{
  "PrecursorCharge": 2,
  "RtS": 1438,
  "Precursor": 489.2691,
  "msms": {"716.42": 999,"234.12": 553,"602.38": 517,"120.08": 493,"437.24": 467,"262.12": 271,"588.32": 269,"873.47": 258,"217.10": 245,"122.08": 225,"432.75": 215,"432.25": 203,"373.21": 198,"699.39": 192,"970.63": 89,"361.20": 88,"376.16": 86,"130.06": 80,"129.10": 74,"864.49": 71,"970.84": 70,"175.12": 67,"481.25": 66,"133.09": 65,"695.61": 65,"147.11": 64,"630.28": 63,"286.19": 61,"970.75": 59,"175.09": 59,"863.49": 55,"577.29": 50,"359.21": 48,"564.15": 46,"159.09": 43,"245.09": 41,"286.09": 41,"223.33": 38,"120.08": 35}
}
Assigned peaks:
147.11: y1 +K
602.38: y4 +LWR
716.42: y5 +N
863.49: y6 +F
432.25: y6++
262.12: b2 +NF
376.16: b3 +N
129.10: y1-H2O
286.19: y2-NH3
699.39: y5-NH3
245.09: b2-NH3
234.12: a2
120.08: Imm-F
159.09: Imm-W
432.75: y6++ 13C
Suggested sequence: NFNLWRK (0.95)
PTMs: none; Bond coverage: 4 of 6; Protein's organism: Spironucleus salmonicida; Order not fixed by the main ion series: L4-R6

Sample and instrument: The biological material was derived from Spironucleus salmonicida. Recorded for this sample: extract: native anti-HA co-immunoprecipitation eluate. For digestion, trypsin was used. Instrument for these spectra: Orbitrap Fusion Lumos.